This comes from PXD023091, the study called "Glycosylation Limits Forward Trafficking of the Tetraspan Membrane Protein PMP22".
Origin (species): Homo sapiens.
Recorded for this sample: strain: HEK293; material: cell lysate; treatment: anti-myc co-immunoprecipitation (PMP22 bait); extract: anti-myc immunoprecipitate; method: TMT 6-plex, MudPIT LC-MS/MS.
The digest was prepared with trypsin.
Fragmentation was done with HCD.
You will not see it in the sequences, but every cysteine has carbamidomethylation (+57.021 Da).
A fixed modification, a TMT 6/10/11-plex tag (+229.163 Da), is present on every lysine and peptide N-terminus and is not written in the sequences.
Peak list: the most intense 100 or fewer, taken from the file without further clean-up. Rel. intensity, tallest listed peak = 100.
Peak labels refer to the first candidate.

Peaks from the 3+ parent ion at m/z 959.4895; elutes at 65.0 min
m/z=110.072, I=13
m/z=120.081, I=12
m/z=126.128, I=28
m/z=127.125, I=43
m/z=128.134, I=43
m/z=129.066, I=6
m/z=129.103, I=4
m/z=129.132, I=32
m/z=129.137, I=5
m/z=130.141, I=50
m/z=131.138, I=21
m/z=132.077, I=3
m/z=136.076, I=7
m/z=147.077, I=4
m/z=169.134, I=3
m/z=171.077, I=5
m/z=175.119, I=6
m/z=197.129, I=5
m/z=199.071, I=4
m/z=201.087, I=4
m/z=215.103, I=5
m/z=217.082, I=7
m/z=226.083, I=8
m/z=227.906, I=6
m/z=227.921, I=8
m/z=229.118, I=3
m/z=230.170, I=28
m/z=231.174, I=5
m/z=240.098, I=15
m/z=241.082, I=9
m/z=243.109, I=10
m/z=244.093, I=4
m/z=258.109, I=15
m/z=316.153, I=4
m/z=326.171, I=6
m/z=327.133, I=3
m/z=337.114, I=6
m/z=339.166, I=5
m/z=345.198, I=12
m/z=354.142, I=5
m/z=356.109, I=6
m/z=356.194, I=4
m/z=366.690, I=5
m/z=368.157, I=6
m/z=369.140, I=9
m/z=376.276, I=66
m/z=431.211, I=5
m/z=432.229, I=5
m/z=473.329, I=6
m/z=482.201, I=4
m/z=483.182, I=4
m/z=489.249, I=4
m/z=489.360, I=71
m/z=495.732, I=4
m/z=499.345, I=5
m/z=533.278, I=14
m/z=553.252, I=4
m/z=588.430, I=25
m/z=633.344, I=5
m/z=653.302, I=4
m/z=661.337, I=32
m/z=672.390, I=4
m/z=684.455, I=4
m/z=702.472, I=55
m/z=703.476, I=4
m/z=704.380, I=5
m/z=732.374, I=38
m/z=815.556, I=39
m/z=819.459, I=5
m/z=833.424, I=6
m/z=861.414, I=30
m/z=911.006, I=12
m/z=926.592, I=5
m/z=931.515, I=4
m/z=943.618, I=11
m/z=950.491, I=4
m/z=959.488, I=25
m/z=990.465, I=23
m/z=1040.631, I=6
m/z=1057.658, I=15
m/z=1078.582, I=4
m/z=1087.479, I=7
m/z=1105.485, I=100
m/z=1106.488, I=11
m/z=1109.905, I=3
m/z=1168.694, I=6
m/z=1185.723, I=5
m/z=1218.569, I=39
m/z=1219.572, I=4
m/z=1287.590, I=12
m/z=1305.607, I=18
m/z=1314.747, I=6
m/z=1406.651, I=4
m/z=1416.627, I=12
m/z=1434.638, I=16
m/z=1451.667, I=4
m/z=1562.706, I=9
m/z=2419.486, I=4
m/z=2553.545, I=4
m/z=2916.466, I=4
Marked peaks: 376.276 = y1; 489.360 = y2; 588.430 = y3; 702.472 = y4; 815.556 = y5; 943.618 = y6; 1057.658 = y7; 1185.723 = y8; 345.198 = b1; 432.229 = b2; 533.278 = b3; 661.337 = b4; 732.374 = b5; 861.414 = b6; 990.465 = b7; 1105.485 = b8; 1218.569 = b9; 1305.607 = b10; 1434.638 = b11; 1562.706 = b12; 926.592 = y6-NH3; 1040.631 = y7-NH3; 1168.694 = y8-NH3; 1087.479 = b8-H2O; 1287.590 = b10-H2O; 1416.627 = b11-H2O; 633.344 = a4; 704.380 = a5; 833.424 = a6; 1406.651 = a11; 959.488 = precursor³⁺; 199.071 = internal SE-H2O; 201.087 = internal AE; 217.082 = internal SE; 229.118 = internal DL; 240.098 = internal EQ-H2O; 243.109 = internal QN; 258.109 = internal EQ; 316.153 = internal DLS; 356.194 = internal NQL; 230.170 = cleaved tag; 126.128 = tag reporter; 127.125 = tag reporter; 128.134 = tag reporter; 129.132 = tag reporter; 129.137 = tag reporter; 130.141 = tag reporter; 131.138 = tag reporter; 231.174 = cleaved tag iso1; 703.476 = y4 iso1; 1106.488 = b8 iso1; 1219.572 = b9 iso1
Sequence: DSTQAEEDLSEQEQNQLNVLK [high]
Chemical formula: C114[13C]8H200N30[15N]2O47
Error: +0.5 ppm
Share of listed intensity explained: 80%
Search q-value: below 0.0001
Protein match: Nitric oxide-associated protein 1 (NOA1, Q8NC60)
Protein positions: 410-430
Precursor neutral mass: 2875.447 Da
Order not fixed by the main ion series: none